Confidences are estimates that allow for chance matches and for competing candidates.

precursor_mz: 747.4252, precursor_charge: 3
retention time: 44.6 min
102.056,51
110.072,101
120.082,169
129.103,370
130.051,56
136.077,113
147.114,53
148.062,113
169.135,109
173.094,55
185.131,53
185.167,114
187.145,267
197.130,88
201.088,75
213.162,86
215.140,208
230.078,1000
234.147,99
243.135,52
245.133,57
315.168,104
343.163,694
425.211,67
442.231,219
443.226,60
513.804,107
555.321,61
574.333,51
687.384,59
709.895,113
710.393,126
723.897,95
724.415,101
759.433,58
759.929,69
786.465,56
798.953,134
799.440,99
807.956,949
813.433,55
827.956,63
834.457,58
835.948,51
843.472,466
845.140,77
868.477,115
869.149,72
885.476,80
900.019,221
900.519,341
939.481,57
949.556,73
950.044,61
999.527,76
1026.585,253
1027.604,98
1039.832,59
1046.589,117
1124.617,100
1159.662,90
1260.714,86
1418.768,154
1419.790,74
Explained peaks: y1 (147.114), y2 (234.147), y9 (1046.589), y10 (1159.662), y11 (1260.714), y13 (1418.768), y13(2+) (709.895), y14(2+) (759.433), y15(2+) (807.956), y16(2+) (843.472), y17(2+) (900.019), y18(2+) (949.556), b2 (230.078), b3 (343.163), b4 (442.231), b5 (555.321), y1-18 (129.103), y8-17 (900.519), y15-18(2+) (798.953), y15-17(2+) (799.440), b4-17 (425.211), a3 (315.168), internal PV-28 (169.135), internal EA-28 (173.094), internal IA (185.131), internal LV-28 (185.167), internal TL-28 (187.145), internal PV (197.130), internal EA (201.088), internal LV (213.162), internal TL (215.140), internal LE (243.135), immonium E (102.056), y13(2+) 13C (710.393), y14(2+) 13C (759.929)
Shortlist: {"DNLVIAPVGTTLEEAKELLSK": "99%"}
Modified residues: none
Calculated mass: 2239.2311 Da
Precursor error: +10.1 ppm
Bonds covered: 12 of 20
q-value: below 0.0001
Precursor neutral mass: 2239.254 Da
Residues whose order the peaks leave open: D1-N2, G9-T10, E13-L19

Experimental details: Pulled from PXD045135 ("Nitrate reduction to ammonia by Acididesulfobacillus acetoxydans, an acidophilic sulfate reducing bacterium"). Organism(s): Acididesulfobacillus acetoxydans. Experimental condition: strain: DSM 29876; material: cells; medium: anoxic basal medium with glycerol and yeast extract; time: mid-exponential phase; treatment: sulfate as electron acceptor (20 mM sulfate). Proteolytic enzyme: trypsin. Instrument used: Orbitrap Exploris 480. Fragmentation used: HCD.